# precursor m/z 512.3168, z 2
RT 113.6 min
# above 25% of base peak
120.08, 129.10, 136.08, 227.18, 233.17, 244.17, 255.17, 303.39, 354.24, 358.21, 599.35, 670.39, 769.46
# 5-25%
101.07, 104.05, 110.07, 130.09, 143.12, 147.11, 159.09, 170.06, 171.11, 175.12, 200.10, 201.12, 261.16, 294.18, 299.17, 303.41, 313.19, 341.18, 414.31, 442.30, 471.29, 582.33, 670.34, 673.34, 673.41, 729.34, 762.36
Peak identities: 101.07: imm Q, 129.10: y1-H2O, 130.09: y1-NH3, 143.12: internal VA-CO, 147.11: y1, 171.11: internal VA, 200.10: internal AQ, 227.18: a2, 244.17: y2, 255.17: b2, 299.17: internal VAQ, 313.19: internal AQI, 341.18: y3-NH3, 354.24: b3, 358.21: y3, 471.29: y4, 582.33: y5-NH3, 599.35: y5, 670.39: y6, 769.46: y7
Sequence: [+27.9949]-LIVAQINPK
Assignment confidence: fairly confident
Alternative assignments: n/a
Monoisotopic mass: 1022.6124 Da | Protein: GM14349p (anon-WO0153538.36, Q9VAC1) | Position in protein: 189-197 | Protein's organism: Drosophila melanogaster

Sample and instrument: Sample: Drosophila melanogaster. Protein cleavage by trypsin. Spectra were acquired by HCD fragmentation.